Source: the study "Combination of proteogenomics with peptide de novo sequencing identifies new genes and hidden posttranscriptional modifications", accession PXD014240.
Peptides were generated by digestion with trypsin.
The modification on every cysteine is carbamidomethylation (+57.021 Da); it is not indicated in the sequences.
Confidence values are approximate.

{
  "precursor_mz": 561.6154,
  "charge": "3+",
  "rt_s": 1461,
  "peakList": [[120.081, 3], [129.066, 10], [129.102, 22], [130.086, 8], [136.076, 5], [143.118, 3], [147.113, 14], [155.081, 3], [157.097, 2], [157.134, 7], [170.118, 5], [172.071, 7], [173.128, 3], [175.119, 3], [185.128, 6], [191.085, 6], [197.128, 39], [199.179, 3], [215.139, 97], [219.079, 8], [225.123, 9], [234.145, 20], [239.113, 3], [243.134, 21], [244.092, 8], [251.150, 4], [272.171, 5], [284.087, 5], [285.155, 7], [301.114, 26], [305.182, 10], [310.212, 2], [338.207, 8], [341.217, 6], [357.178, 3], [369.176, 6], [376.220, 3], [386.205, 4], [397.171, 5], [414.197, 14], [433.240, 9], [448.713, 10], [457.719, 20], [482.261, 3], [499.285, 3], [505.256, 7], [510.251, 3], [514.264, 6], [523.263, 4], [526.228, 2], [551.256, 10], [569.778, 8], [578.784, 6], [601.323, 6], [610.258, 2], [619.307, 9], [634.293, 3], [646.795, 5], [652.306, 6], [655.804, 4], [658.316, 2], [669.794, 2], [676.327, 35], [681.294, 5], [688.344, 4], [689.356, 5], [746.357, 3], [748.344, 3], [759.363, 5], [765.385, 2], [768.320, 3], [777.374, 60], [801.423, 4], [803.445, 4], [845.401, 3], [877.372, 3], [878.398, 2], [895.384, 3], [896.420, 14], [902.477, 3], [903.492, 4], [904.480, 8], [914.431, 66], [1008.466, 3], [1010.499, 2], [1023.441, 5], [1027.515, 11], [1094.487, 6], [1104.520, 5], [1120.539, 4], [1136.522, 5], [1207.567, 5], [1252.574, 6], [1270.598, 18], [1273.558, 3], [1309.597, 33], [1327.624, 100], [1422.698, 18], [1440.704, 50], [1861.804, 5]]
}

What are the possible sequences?
EILGNEIHTGGEGAASK - very high, 99%

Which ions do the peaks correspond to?
147.113 y1
234.145 y2
305.182 y3
376.220 y4
433.240 y5
619.307 y7
676.327 y8
777.374 y9
914.431 y10
457.719 y10^2
1027.515 y11
514.264 y11^2
578.784 y12^2
1270.598 y13
1327.624 y14
1440.704 y15
243.134 b2
129.102 y1-H2O
130.086 y1-NH3
658.316 y8-H2O
759.363 y9-H2O
896.420 y10-H2O
448.713 y10-H2O^2
1010.499 y11-NH3
505.256 y11-H2O^2
569.778 y12-H2O^2
655.804 y14-NH3^2
1422.698 y15-H2O
225.123 b2-H2O
338.207 b3-H2O
510.251 b5-NH3
215.139 a2
129.066 internal GA
172.071 internal GN
239.113 internal HT
244.092 internal NE
251.150 internal IH
285.155 internal LGN
301.114 internal GNE
357.178 internal NEI
414.197 internal LGNE